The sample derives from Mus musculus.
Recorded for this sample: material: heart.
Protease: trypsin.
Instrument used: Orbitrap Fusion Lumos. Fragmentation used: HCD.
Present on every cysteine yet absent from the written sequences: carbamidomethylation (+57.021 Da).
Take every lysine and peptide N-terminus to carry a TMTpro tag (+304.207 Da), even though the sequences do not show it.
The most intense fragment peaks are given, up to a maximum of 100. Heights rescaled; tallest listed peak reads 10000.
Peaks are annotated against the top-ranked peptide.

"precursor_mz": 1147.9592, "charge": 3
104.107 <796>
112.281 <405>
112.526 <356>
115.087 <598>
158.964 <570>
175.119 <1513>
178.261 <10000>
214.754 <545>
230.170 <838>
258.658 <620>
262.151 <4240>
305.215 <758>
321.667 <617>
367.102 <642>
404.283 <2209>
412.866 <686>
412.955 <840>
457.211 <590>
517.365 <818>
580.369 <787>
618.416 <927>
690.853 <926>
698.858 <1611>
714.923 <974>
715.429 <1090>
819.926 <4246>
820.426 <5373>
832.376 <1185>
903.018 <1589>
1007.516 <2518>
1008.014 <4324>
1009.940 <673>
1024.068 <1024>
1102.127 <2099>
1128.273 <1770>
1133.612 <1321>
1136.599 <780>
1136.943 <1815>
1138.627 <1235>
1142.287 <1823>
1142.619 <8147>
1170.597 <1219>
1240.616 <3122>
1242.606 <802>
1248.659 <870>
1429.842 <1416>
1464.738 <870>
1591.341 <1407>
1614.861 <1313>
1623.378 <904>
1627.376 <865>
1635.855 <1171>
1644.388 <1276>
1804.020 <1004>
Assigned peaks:
y1 175.12
y2 262.15
whole tag 305.22
b1 404.28
b2 517.37
b3 618.42
y12++ 698.86
b10++ 714.92
b10++ 13C 715.43
y14++ 819.93
y14++ 13C 820.43
y7 832.38
y17++ 1007.52
y17++ 13C 1008.01
precursor-NH3+++ 1142.29
y11 1240.62
b13 1804.02
Suggested sequence: VLTLSERPLDFLDLERPLPTPQSEESR 90%
Mods: only the fixed ones
Elemental formula: C146[13C]7H250N38[15N]2O49
Theoretical neutral mass: 3440.8476 Da
Mass error: +2.4 ppm
Share of listed intensity explained: 42%
Bond coverage: 10 of 26
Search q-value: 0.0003
From protein: Mitochondrial fission factor (Mff, Q6PCP5)
Position in protein: 93-119
Species: Mus musculus